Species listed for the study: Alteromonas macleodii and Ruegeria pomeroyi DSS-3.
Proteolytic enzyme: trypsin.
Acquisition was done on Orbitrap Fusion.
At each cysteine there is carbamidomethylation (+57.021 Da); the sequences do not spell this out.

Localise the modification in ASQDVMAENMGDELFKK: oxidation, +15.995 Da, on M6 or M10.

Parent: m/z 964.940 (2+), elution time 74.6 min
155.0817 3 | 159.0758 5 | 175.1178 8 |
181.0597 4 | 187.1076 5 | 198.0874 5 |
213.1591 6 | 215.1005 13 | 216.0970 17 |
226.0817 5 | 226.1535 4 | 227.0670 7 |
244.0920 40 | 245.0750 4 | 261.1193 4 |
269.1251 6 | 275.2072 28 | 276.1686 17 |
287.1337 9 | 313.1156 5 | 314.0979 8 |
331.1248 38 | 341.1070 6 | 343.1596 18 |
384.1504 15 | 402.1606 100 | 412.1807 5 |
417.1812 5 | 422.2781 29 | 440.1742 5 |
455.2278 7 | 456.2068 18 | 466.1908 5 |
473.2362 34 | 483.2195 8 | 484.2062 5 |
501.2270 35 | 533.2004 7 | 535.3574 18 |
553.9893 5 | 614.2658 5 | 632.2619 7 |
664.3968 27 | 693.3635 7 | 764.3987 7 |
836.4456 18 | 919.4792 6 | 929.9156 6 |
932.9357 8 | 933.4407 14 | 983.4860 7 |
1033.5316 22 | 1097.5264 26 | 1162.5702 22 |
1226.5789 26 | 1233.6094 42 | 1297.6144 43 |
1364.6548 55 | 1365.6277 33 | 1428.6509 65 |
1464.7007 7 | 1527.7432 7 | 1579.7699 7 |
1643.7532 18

So it is M10: ASQDVMAENM[+15.9949]GDELFKK. What is seen for y9+ at 1097.5264, y10+ at 1226.5789 and y11+ at 1297.6144 fits M10 and does not fit M6.

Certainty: 99%
Ion assignments:
- y2+ +KK, 275.2072
- y3+ +F, 422.2781
- y4+ +L, 535.3574
- y5+ +E, 664.3968
- y7+ +GD, 836.4456
- y8+ +M[+15.9949], 983.4860
- y9+ +N, 1097.5264
- y10+ +E, 1226.5789
- y11+ +A, 1297.6144
- y12+ +M, 1428.6509
- y13+ +V, 1527.7432
- b2+ +AS, 159.0758
- b3+ +Q, 287.1337
- b4+ +D, 402.1606
- b5+ +V, 501.2270
- b6+ +M, 632.2619
- y8-CH4SO+, 919.4792
- y9-CH4SO+, 1033.5316
- y10-CH4SO+, 1162.5702
- y11-CH4SO+, 1233.6094
- y12-CH4SO+, 1364.6548
- b3-H2O+, 269.1251
- b4-H2O+, 384.1504
- b5-H2O+, 483.2195
- b5-NH3+, 484.2062
- b6-H2O+, 614.2658
- a5+, 473.2362
- p-CH4SO++, 932.9357
- internal DV-CO, 187.1076
- internal SQ-H2O, 198.0874
- internal DV, 215.1005
- internal SQ, 216.0970
- internal DE-H2O, 227.0670
- internal QD, 244.0920
- internal DE, 245.0750
- internal FK, 276.1686
- internal SQD-H2O, 313.1156
- internal SQD, 331.1248
- internal QDV, 343.1596
- internal DVMA, 417.1812
- p-CH4SO++ isotope, 933.4407